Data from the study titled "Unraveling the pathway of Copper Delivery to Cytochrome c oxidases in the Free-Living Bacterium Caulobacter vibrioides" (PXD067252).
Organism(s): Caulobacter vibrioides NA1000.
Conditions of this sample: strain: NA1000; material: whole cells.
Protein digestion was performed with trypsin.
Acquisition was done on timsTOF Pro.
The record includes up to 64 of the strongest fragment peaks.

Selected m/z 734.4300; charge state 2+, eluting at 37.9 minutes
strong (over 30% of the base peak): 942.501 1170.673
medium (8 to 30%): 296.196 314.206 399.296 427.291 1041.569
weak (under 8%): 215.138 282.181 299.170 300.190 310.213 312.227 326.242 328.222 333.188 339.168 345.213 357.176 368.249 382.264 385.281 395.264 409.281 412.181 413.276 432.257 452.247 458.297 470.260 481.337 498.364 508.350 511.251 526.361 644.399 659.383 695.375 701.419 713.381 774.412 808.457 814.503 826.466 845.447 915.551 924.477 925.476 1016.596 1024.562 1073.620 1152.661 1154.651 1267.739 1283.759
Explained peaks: 333.188 = y(3) | 432.257 = y(4) | 659.383 = y(6) | 774.412 = y(7) | 845.447 = y(8) | 942.501 = y(9) | 1041.569 = y(10) | 1154.651 = y(11) | 1267.739 = y(12) | 314.206 = b(3) | 427.291 = b(4) | 526.361 = b(5) | 925.476 = y(9)-NH3 | 296.196 = b(3)-H2O | 409.281 = b(4)-H2O | 508.350 = b(5)-H2O | 399.296 = a(4) | 498.364 = a(5) | 215.138 = int TL | 310.213 = int IVP | 326.242 = int LIV | 328.222 = int TLI | 412.181 = int PADQ | 511.251 = int PADQV
Sequences that fit:
#1 VTLIVPADQVVSAR - 0.99
PTMs: none | Molecular formula: C65H114N18O20 | Calculated monoisotopic mass: 1466.8457 Da | Share of listed intensity explained: 66% | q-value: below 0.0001 | Protein match: Polyferredoxin protein fixG (fixG, A0A0H3C861) | Residues: 441-454 | Stretches of unproven order: V1-T2, Q9-V10, S12-R14
Probable second peptide in the scan: ANIPGTTLGSVLPTK, charge 2, m/z 734.92; its peaks: 299.170 = b(3) | 345.213 = y(3) | 458.297 = y(4) | 644.399 = y(6) | 701.419 = y(7) | 814.503 = y(8) | 915.551 = y(9) | 1016.596 = y(10) | 1073.620 = y(11) | 1170.673 = y(12) | 1283.759 = y(13)